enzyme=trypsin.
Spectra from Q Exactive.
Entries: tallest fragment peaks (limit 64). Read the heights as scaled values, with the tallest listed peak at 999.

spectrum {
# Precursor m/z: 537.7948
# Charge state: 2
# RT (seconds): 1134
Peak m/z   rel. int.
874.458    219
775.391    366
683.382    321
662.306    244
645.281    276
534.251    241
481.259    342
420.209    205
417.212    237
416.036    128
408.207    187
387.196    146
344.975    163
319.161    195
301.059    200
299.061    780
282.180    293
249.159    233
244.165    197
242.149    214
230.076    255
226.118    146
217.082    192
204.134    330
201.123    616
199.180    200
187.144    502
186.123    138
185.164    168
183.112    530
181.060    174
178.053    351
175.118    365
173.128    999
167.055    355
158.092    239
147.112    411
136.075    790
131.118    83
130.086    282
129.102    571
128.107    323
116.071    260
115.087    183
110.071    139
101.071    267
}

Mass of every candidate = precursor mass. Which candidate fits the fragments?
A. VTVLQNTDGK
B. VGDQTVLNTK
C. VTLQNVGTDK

The answer is A, VTVLQNTDGK.

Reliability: 99%
Interpreted peaks:
ion	m/z
imm(Q)	101.071
y1-H2O	129.102
y1-NH3	130.086
y1	147.112
a2	173.128
b2-H2O	183.112
y2-H2O	186.123
b2	201.123
y2	204.134
b3-H2O	282.180
y3	319.161
y4	420.209
y5	534.251
y6-NH3	645.281
y6	662.306
y7	775.391
y8	874.458